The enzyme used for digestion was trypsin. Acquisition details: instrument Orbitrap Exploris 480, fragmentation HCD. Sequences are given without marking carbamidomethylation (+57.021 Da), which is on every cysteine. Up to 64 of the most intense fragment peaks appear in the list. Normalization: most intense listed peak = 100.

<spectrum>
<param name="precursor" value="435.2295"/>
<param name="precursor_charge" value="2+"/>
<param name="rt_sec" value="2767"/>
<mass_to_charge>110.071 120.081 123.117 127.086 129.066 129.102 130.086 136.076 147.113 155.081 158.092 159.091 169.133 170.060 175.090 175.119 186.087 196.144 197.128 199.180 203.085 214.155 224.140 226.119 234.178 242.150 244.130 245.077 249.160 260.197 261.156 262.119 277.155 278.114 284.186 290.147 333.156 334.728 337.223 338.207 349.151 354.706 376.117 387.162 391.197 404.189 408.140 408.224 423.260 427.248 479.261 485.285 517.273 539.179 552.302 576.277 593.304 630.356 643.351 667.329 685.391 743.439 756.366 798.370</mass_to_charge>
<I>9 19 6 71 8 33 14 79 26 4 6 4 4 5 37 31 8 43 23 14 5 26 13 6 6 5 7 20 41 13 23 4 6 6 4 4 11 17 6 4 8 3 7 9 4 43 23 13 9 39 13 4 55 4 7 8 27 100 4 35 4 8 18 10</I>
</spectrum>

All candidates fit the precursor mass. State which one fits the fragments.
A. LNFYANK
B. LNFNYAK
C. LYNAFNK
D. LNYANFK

Chosen: C (LYNAFNK). How many b and y ions match? 3 for A, 2 for B, 8 for C and 6 for D.

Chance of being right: 0.99
Matched peaks:
147.113 → y1
261.156 → y2
408.224 → y3
479.261 → y4
593.304 → y5
756.366 → y6
277.155 → b2
391.197 → b3
129.102 → y1-H2O
130.086 → y1-NH3
244.130 → y2-NH3
576.277 → y5-NH3
249.160 → a2
333.156 → int NAF
349.151 → int YNA
120.081 → imm(F)
136.076 → imm(Y)